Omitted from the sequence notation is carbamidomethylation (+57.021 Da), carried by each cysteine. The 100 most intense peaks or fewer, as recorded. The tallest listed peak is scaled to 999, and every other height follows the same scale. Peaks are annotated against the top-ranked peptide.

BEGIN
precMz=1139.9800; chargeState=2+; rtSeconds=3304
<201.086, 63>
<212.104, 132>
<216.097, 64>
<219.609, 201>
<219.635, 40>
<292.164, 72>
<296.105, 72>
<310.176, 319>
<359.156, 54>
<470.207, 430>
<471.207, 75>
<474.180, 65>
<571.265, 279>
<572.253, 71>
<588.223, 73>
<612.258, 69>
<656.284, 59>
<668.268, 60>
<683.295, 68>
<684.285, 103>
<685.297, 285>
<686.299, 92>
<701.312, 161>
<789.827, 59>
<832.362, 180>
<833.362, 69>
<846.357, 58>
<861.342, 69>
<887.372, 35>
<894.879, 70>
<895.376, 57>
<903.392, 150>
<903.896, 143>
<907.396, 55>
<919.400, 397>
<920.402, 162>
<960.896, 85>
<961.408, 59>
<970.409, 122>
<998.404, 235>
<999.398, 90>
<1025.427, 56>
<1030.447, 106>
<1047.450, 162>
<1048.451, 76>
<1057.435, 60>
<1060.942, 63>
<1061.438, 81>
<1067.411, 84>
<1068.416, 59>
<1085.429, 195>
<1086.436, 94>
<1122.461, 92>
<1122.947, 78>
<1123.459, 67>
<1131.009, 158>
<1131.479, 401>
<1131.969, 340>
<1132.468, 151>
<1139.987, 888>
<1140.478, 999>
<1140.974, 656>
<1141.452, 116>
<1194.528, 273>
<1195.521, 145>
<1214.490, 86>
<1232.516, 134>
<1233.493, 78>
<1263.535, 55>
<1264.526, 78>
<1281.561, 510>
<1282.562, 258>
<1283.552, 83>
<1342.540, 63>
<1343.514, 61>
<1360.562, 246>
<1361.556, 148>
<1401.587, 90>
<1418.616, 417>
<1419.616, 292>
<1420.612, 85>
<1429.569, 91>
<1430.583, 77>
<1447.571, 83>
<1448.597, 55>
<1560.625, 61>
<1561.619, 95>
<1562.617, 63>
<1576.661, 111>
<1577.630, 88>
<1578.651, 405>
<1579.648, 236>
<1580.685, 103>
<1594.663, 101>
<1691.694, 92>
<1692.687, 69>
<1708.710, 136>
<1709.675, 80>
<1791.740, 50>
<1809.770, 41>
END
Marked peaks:
- prec 2+, 1139.987
- y10, 1281.561
- y3, 470.207
- y11, 1418.616
- y12, 1578.651
- prec-NH3 2+, 1131.479
- y7, 919.400
- y2, 310.176
- y11 isotope, 1419.616
- y5, 685.297
- y9, 1194.528
- y10 isotope, 1282.562
- b12, 1360.562
- y12 isotope, 1579.648
- b9, 998.404
- b10, 1085.429
- y6, 832.362
- y7 isotope, 920.402
- y8, 1047.450
- b7, 701.312
- y14 2+, 903.392
- b12 isotope, 1361.556
- y9 isotope, 1195.521
- y14 2+ isotope, 903.896
- b15, 1708.710
- b11, 1232.516
- b3-H2O, 212.104
- a9, 970.409
- b14-H2O, 1576.661
- b7-NH3, 684.285
- b14, 1594.663
- y12-NH3, 1561.619
- b10 isotope, 1086.436
- y5 isotope, 686.299
- b15-NH3, 1691.694
- b13-H2O, 1429.569
- y11-NH3, 1401.587
- b14-NH3, 1577.630
- b11-H2O, 1214.490
- y11 2nd isotope, 1420.612
- y15 2+, 960.896
- b10-H2O, 1067.411
- y17 2+ isotope, 1061.438
- y10-NH3, 1264.526
- b13-H2O isotope, 1430.583
- y8 isotope, 1048.451
- y3 isotope, 471.207
- b6, 588.223
- y2-H2O, 292.164
- y14-NH3 2+, 894.879
- y6 isotope, 833.362
- b8, 861.342
- b15-NH3 isotope, 1692.687
- b7-H2O, 683.295
- b5, 474.180
- internal QS, 216.097
- b12-H2O, 1342.540
- internal AE, 201.086
- y17 2+, 1060.942
- y12-NH3 isotope, 1562.617
- y12-H2O, 1560.625
- a10, 1057.435
- y5-NH3, 668.268
- b10-H2O isotope, 1068.416
- y12 2+, 789.827
- y14-NH3 2+ isotope, 895.376
- y16 2+, 1025.427
- y10-H2O, 1263.535
- b4, 359.156
- b16-H2O, 1791.740
- b16, 1809.770
Best hit: ASAEDNLCHSFQSFNTCYK [0.99]
PTMs: only the fixed ones; Elemental formula: C96H139N27O34S2; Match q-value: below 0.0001; From protein: Mitochondrial-processing peptidase subunit beta (UQCR-C1, Q9VFF0); Residues: 321-339; Measured neutral mass: 2277.945 Da; Stretches of unproven order: A1-S2, Y18-K19

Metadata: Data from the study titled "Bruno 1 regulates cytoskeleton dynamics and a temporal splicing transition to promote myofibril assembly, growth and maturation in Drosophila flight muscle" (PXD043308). The sample derives from Drosophila melanogaster. Experimental condition: material: flight muscle. Proteins were proteolysed with trypsin. Mass spectrometer: Q Exactive HF. Fragmentation method: HCD.